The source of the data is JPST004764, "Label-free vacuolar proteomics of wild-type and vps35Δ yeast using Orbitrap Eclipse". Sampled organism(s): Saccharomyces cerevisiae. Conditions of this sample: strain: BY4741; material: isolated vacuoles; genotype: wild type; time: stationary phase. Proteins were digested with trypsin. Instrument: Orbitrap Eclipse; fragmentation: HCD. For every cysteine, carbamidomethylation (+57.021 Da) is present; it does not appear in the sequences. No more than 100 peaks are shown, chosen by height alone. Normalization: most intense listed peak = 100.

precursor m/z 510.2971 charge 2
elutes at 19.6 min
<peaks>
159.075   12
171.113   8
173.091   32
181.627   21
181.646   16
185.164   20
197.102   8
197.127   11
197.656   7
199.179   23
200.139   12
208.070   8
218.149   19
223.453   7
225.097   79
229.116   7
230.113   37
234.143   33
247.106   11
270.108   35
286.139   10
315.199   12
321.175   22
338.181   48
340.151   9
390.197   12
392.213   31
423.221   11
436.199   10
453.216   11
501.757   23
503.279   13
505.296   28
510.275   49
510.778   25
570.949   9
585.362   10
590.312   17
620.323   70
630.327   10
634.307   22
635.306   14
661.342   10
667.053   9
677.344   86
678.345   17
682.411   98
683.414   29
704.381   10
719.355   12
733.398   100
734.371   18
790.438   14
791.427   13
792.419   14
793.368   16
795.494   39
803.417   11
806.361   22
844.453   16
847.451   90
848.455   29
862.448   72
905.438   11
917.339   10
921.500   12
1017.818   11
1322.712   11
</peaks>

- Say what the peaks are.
  585.362 y5, 682.411 y6, 795.494 y7, 225.097 b2, 338.181 b3, 197.102 a2, 683.414 y6 13C

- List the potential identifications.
  SHLPPEVLK
Confidence: 0.98

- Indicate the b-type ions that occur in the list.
  b2 and b3.